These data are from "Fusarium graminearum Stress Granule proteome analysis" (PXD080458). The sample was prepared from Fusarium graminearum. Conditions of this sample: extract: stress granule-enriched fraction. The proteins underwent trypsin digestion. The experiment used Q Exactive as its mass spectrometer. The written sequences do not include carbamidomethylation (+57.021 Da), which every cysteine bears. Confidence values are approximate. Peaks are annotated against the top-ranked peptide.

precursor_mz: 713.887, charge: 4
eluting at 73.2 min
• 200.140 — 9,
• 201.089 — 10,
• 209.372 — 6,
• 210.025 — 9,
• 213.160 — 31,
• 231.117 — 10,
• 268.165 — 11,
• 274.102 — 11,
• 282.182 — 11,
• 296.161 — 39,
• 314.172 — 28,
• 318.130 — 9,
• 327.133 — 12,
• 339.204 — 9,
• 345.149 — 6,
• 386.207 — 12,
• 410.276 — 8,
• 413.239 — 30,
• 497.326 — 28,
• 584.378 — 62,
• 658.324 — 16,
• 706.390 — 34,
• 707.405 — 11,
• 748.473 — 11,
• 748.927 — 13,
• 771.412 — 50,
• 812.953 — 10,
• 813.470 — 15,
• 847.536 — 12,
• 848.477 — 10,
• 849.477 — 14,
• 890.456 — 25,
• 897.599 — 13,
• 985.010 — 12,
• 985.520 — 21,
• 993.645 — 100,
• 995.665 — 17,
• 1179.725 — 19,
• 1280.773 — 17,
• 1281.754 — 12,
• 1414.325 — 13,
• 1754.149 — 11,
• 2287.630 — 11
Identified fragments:
* 584.378 = y5
* 993.645 = y9
* 497.326 = y9++
* 1179.725 = y10 +W
* 1280.773 = y11 +T
* 748.927 = y13++ +SE
* 812.953 = y14++ +Q
* 848.477 = y15++ +A
* 201.089 = b2 +[Acetyl]-GT
* 314.172 = b3 +I
* 413.239 = b4 +V
* 658.324 = b6 +MN
* 771.412 = b7 +L
* 296.161 = b3-H2O
* 213.160 = IV internal
* 231.117 = VM internal
* 274.102 = SDA internal
* 282.182 = PAI internal
* 318.130 = SET internal
* 339.204 = PQL internal
* 410.276 = PAIK internal
Best candidate: [Acetyl]-GTIVMNLLSDAAQSETWPAIKPQLVK, 85%
Mods: acetylation on the N-terminus | Formula: C128H210N32O39S | Share of listed intensity explained: 64% | Bonds covered: 12 of 25 | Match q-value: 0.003 | From protein: Ketol-acid reductoisomerase, mitochondrial (FUG_LOCUS35183, A0A4E9E472) | Protein positions: 161-186 | Order taken from the database: G1-T2, M5-N6, L8-A11, S14-E15, P18-K21, P22-K26